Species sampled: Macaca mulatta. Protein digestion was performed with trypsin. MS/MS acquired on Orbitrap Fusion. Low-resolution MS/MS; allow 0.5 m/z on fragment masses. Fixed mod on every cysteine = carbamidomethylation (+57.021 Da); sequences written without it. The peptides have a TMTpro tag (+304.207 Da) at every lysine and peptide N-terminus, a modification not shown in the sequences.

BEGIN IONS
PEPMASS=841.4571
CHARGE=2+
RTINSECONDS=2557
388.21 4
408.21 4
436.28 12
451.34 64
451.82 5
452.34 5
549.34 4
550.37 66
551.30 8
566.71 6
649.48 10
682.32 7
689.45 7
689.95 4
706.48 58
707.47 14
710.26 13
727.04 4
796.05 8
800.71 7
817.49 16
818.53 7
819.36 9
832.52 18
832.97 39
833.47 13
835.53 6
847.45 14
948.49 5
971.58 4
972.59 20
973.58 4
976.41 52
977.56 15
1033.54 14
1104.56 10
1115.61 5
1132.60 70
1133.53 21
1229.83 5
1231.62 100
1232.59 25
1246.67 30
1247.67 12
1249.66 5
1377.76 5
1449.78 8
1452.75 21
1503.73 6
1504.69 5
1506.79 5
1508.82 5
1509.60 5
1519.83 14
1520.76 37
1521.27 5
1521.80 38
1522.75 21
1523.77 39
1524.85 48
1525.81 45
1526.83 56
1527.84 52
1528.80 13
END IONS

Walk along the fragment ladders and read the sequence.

With m/z 841.4571 and charge 2+, the precursor has a neutral mass of 1680.900 Da.

Reading the y ions from the C-terminus, with water plus a proton (19.018) as the start:
y1 451.34: +432.32 = K(+304.21)
y2 550.37: +99.03 = V
y3 649.48: +99.11 = V
y4 706.48: +57.00 = G
y5 835.53: +129.05 = E
y6 972.59: +137.06 = H
y7 1132.60: +160.01 = C(+57.02)
y8 1246.67: +114.07 = N
Subtract the last y ion from the whole peptide (MH+): 435.24 = M with the terminal +304.21

b ions, from the N-terminus, starting at a proton (1.007):
b1 436.28: +435.27 = M with the terminal +304.21
b3 710.26: +273.98 = tentatively C(+57.02) + N, or H + H, order unknown
b4 847.45: +137.19 = H
b5 976.41: +128.96 = E
b6 1033.54: +57.13 = G
b8 1231.62: +198.08 = tentatively P + T, or V + V, order unknown
Remainder from the last b ion to MH+ minus water: 432.28 = K(+304.21)

The spectrum matches MNCHEGVVK, whose calculated mass is 1680.894 Da.

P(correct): 0.99
Fragment assignments: 451.34 is y(1); 550.37 is y(2); 649.48 is y(3); 706.48 is y(4); 835.53 is y(5); 972.59 is y(6); 1132.60 is y(7); 1246.67 is y(8); 436.28 is b(1); 710.26 is b(3); 847.45 is b(4); 976.41 is b(5); 1033.54 is b(6); 1231.62 is b(8); 689.45 is y(4)-NH3; 817.49 is y(5)-H2O; 408.21 is a(1); 682.32 is a(3); 948.49 is a(5); 1104.56 is a(7); 832.52 is p-H2O^2; 551.30 is y(2) isotope; 707.47 is y(4) isotope; 973.58 is y(6) isotope; 977.56 is b(5) isotope; 1133.53 is y(7) isotope; 1232.59 is b(8) isotope; 1247.67 is y(8) isotope